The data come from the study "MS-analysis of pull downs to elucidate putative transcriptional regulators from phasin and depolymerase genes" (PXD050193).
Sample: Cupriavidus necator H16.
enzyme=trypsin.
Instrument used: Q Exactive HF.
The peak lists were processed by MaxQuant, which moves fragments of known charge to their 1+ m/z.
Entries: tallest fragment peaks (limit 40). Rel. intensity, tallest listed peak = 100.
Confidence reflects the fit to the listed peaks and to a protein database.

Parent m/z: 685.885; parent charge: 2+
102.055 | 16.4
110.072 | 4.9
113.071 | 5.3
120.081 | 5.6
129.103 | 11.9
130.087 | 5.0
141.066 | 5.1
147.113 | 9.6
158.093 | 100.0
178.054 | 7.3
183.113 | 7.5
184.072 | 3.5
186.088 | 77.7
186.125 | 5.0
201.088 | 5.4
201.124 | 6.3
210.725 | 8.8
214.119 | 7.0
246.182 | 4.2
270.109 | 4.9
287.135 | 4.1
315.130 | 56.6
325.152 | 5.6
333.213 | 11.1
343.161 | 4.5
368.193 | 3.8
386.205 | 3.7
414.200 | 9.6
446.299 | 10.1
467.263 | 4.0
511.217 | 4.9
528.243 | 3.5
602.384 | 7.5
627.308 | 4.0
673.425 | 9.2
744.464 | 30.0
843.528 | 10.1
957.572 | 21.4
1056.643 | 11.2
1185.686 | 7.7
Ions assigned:
y1 147.113
y2 246.182
y3 333.213
y4 446.299
y6 602.384
y7 673.425
y8 744.464
y9 843.528
y10 957.572
y11 1056.643
y12 1185.686
b2 186.088
b3 315.130
b4 414.200
b5 528.243
b6 627.308
y1-H2O 129.103
y1-NH3 130.087
b5-NH3 511.217
a2 158.093
a3 287.135
a4 386.205
int(LS-H2O) 183.113
int(VN-CO) 186.125
int(AE) 201.088
int(LS) 201.124
int(VN) 214.119
int(EVN-H2O) 325.152
int(EVN) 343.161
imm E 102.055
Putative IDs:
1. (cam)-GAEVNVAAGVLSVK | 70%
2. anything else | 30%
Precursor neutral mass: 1369.755 Da